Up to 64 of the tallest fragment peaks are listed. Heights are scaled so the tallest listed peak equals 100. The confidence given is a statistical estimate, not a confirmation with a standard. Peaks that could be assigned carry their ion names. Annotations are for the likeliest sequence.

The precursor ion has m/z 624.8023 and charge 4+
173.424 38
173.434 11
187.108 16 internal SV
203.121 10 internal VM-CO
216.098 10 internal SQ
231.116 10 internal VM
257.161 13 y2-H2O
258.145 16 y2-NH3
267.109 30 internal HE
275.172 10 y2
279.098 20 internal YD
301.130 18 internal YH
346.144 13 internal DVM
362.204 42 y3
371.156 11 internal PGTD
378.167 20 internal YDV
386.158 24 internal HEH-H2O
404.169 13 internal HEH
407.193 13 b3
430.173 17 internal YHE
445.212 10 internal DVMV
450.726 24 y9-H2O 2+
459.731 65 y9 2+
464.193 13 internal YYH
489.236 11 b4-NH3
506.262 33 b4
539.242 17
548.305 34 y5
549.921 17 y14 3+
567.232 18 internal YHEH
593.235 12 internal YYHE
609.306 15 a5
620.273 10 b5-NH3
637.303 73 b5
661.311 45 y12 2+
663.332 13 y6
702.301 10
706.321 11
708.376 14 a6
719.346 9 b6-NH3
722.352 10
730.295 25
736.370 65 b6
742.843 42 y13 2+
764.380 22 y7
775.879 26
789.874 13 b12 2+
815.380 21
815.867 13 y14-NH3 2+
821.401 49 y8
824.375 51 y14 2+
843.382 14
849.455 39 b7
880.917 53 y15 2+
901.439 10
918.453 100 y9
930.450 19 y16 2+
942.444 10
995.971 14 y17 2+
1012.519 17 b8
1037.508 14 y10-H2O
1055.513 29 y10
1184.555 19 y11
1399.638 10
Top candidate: KYDVMVLYYHEHPGTDSVSQK (confidence 0.99)
Mods: none; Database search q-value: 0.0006; Protein match: Calsequestrin (LOC106600326, A0A1S3R5J0); Position in protein: 49-69

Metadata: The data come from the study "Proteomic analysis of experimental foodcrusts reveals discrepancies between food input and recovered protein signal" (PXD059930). The protease used was trypsin. Measured on Orbitrap Fusion (HCD).